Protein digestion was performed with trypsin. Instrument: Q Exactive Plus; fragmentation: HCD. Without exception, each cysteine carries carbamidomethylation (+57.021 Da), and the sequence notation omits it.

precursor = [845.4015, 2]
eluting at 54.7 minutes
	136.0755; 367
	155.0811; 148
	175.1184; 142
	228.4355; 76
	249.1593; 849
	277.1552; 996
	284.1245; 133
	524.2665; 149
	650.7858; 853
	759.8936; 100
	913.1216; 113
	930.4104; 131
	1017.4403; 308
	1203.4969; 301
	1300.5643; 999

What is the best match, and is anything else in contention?
YLLPGESYQDMFAR (confident)

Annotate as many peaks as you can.
1300.5643: y11; 277.1552: b2; 650.7858: y11 2+; 249.1593: a2; 136.0755: imm(Y); 1017.4403: y8; 1203.4969: y10; 524.2665: y4; 155.0811: PG internal; 175.1184: y1; 284.1245: PGE internal; 930.4104: y7

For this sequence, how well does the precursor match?
By calculation the m/z is 845.4007, which means an error of +0.9 ppm.

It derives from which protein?
Ribonucleoside-diphosphate reductase (CCNA_03607, A0A0H3CC10), residues 58 to 71.

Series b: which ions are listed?
b2.